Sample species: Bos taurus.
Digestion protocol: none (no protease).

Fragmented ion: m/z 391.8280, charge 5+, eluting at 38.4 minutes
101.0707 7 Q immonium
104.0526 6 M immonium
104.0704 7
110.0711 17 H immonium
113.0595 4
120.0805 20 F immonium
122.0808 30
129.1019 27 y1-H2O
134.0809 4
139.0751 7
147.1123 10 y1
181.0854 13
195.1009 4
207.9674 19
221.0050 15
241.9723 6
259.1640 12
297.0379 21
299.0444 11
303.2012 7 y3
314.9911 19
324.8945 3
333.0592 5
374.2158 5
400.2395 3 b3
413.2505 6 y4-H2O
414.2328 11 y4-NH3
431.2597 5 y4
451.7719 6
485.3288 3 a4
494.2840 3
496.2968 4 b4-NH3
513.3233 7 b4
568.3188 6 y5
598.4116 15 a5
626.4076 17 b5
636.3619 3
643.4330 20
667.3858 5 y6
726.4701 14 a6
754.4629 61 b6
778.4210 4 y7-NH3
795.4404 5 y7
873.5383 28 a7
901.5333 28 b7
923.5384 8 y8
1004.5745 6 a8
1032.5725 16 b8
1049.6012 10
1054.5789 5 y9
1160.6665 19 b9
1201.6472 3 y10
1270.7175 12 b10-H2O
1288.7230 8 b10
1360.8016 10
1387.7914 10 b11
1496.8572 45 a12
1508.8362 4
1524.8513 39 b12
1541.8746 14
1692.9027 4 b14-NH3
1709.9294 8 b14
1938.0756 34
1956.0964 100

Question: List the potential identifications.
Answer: RRSLIQFMKQVHQGVK, 99%

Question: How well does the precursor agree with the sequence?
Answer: Theoretical m/z = 391.8282, thus error = -0.6 ppm.

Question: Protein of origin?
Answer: Carboxypeptidase D (CPD, E1BLR9), residues 781 to 796.